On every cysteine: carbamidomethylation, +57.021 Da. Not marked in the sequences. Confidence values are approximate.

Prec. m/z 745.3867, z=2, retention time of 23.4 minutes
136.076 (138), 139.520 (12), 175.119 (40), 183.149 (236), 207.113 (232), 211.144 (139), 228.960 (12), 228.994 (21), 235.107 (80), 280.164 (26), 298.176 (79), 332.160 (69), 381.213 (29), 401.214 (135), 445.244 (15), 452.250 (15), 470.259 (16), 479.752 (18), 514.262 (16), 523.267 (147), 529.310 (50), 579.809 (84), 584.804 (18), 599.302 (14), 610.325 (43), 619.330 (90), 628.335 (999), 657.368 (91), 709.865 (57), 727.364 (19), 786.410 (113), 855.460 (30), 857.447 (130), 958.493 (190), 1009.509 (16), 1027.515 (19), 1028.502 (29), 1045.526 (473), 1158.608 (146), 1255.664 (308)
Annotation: 628.335 is y11++, 1045.526 is y9+, 1255.664 is y11+, 183.149 is int(PL-CO), 207.113 is a2+, 958.493 is y8+, 523.267 is y9++, 1158.608 is y10+, 211.144 is int(PL), 136.076 is Imm-Y, 401.214 is y3+, 857.447 is y7+, 786.410 is y6+, 657.368 is y5+, 619.330 is y11-H2O++, 579.809 is y10++, 235.107 is b2+, 298.176 is int(PLS), 332.160 is b3+, 709.865 is y12++, 529.310 is y4+, 175.119 is y1+, 1028.502 is y9-NH3+, 280.164 is int(PLS-H2O), 1027.515 is y9-H2O+, 584.804 is b11-H2O++, 479.752 is y8++, 514.262 is b5-H2O+, 470.259 is int(PLSTA), 445.244 is b4+, 599.302 is int(PLSTAE)
Best match: AYPLSTAEQKPER, 99%
Chemical formula: C65H104N18O22; Share of listed intensity explained: 96%; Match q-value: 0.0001; Residues whose order the peaks leave open: P11-E12

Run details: Sample details: organism: Metallosphaera javensis; material: whole cells; treatment: none (host monoculture). Proteolysis: trypsin. Mass spectrometer: Orbitrap Exploris 480. Fragmentation method: HCD.